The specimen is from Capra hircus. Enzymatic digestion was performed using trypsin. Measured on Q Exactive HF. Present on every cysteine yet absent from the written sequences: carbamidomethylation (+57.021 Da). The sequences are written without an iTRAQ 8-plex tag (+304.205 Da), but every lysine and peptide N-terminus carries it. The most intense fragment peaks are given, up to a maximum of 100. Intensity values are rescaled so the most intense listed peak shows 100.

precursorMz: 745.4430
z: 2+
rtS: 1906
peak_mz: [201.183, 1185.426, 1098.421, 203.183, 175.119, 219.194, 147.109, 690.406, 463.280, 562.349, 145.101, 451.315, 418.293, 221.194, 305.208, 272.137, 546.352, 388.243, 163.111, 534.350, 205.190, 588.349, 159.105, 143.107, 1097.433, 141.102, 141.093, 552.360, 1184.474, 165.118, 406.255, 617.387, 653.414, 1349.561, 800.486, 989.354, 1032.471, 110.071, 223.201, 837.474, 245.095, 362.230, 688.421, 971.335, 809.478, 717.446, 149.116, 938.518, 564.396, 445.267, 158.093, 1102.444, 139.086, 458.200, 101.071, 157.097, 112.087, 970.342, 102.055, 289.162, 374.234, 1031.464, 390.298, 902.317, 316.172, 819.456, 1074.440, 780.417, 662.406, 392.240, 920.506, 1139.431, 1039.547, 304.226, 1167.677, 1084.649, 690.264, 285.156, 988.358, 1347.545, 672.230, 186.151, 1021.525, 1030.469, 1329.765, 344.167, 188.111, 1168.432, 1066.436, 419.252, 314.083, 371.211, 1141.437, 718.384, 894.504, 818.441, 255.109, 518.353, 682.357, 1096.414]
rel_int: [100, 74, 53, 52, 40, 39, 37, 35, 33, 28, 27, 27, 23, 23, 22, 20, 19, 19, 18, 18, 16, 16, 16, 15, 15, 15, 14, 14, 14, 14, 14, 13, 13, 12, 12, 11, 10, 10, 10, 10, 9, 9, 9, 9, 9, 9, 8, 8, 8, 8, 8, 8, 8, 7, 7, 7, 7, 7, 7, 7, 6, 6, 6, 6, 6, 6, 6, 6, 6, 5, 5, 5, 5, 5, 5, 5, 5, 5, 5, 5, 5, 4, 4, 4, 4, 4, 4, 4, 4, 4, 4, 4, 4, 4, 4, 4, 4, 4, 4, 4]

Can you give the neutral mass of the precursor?
1488.871 Da = 2 × (m/z − 1.00728).

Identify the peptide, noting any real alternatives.
TGVQFTTK
Probability: 99%

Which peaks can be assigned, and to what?
451.315	y1+
552.360	y2+
653.414	y3+
800.486	y4+
1084.649	y7+
406.255	b1+
463.280	b2+
562.349	b3+
690.406	b4+
837.474	b5+
938.518	b6+
445.267	b2-H2O+
819.456	b5-H2O+
920.506	b6-H2O+
534.350	a3+
662.406	a4+
809.478	a5+
101.071	imm(Q)

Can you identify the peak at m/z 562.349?
m/z 562.349, ion b3+, the first 3 residues (TGV), charge 1+.

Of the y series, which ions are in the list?
y1, y2, y3, y4 and y7.

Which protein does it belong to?
Signal transducer and activator of transcription (A0A8C2P626), residues 341 to 348 (other genes whose proteins hold it: 1).